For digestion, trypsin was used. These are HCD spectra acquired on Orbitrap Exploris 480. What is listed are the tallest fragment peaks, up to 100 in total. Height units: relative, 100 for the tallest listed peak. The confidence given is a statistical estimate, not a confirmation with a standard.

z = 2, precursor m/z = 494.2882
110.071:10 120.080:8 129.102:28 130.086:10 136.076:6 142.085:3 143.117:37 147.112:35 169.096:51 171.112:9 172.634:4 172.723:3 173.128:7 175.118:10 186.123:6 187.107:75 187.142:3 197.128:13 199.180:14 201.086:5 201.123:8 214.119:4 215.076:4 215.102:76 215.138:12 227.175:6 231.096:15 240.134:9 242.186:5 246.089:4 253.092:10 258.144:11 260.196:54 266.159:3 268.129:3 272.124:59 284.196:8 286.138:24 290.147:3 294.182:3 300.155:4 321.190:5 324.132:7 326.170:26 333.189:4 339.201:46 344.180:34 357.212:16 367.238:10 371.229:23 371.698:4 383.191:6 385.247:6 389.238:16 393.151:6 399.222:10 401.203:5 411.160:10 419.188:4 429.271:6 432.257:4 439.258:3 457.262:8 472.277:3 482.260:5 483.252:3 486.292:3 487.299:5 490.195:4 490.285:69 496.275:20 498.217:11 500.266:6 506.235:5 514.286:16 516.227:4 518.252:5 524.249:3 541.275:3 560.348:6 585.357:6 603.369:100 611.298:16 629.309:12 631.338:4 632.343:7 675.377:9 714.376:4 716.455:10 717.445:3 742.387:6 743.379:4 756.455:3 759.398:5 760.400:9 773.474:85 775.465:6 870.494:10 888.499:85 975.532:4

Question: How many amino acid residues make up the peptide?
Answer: 9 amino acid residues.

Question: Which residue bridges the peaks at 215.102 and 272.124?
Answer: The spacing of 57.022 matches glycine (G), whose residue mass is 57.021.

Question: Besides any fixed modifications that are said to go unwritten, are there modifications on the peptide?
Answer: No modifications to list.

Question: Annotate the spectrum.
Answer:
129.102 → y1-H2O
130.086 → y1-NH3
143.117 → int GI-CO
147.112 → y1
171.112 → int GI
187.107 → a2
187.142 → int IT-CO
197.128 → int IT-H2O
199.180 → int II-CO
215.102 → b2
215.138 → int IT
227.175 → int II
231.096 → int TE
242.186 → y2-H2O
260.196 → y2
272.124 → b3
284.196 → int GII
286.138 → int DGI
326.170 → int ITE-H2O
344.180 → int ITE
371.229 → y3-H2O
389.238 → y3
399.222 → int DGII
457.262 → int IITE
472.277 → y4-H2O
490.285 → y4
585.357 → y5-H2O
603.369 → y5
716.455 → y6
773.474 → y7
870.494 → y8-H2O
888.499 → y8

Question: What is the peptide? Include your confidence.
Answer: VDGIITEIK
Confidence in the match: 0.99
Not ruled out: none
Likely co-fragmented peptide: DHASIQMNVAEVDKVTGR (4+), giving y1 175.118, b2 253.092, b3 324.132, y3 333.189, b4 411.160, y4 432.257, y5 560.348, y6 675.377